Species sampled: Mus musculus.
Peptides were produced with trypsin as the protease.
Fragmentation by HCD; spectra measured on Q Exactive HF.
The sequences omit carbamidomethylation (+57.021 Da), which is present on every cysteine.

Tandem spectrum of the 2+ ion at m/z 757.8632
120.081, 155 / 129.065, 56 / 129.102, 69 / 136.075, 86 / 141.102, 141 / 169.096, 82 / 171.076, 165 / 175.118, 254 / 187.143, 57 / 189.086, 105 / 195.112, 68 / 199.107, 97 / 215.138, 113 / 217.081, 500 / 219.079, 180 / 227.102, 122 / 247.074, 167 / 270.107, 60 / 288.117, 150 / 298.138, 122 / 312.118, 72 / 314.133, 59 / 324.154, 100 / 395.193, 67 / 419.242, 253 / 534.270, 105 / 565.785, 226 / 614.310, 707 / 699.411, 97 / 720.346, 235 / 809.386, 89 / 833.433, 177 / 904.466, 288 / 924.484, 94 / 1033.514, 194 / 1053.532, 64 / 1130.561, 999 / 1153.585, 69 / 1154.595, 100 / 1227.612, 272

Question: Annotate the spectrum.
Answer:
141.102: internal-AP-CO
169.096: internal-AP
175.118: y1
189.086: a2
195.112: internal-PP
199.107: internal-PE-CO
217.081: b2
227.102: internal-PE
270.107: b3-H2O
288.117: b3
298.138: internal-PEA
324.154: internal-PPE
395.193: internal-APPE
419.242: y3
534.270: y4
565.785: y9 2+
614.310: y10 2+
720.346: y5
833.433: y6
904.466: y7
1033.514: y8
1130.561: y9
1227.612: y10

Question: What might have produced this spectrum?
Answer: TDAPPEALWDIMR 99%

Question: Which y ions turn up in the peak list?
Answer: y1, y3, y4, y5, y6, y7, y8, y9 and y10.

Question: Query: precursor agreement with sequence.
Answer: The mass error is -7.7 ppm, as the calculated m/z is 757.8690.